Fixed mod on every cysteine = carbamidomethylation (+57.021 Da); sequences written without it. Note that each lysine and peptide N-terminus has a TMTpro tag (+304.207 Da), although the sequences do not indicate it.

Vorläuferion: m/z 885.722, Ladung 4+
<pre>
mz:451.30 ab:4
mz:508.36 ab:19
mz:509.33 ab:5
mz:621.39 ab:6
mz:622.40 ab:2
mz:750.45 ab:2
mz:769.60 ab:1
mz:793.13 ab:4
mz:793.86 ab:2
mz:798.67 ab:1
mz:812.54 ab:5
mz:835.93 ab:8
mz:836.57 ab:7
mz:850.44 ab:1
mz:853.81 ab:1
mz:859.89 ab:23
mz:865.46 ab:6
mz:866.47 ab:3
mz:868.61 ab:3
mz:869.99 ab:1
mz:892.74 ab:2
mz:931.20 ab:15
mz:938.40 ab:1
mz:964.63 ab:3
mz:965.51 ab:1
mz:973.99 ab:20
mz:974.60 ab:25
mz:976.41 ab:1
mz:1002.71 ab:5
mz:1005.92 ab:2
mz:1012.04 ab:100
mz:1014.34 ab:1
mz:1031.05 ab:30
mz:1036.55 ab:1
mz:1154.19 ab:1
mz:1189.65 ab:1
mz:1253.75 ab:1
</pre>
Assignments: 451.30 [y1], 508.36 [y2], 509.33 [y2 13C], 621.39 [y3], 622.40 [y3 13C], 750.45 [y4], 859.89 [b21+++ or y14-NH3++], 865.46 [y5], 866.47 [y5 13C], 931.20 [b23+++], 964.63 [y6], 965.51 [y6 13C], 973.99 [b24+++]
Suggested sequence: SLQEVDEQPQHPLHVTYAGAAVDELGK
Confidence: near certain
Source protein: Phosphatidylethanolamine-binding protein 1 (PEBP1, P30086); Neutral mass: 3538.859 Da; Specificity: one end was not made by the enzyme

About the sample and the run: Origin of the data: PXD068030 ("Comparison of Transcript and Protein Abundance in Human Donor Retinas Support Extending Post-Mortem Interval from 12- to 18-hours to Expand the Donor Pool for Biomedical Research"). This sample is of Homo sapiens origin. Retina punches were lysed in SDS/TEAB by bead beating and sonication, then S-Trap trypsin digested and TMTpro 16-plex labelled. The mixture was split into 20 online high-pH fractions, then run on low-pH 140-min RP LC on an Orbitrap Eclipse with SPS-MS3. Experimental condition: material: retina (macular punch inferior to fovea); mixed in multiplex: post-mortem interval 12 h and 18 h, 7 donors; fraction: high pH fraction 22% acetonitrile. Peptides were produced with trypsin as the protease. Fragment spectra were generated by CID and measured on Orbitrap Eclipse. Fragments were measured at unit resolution, so match them within 0.5 m/z.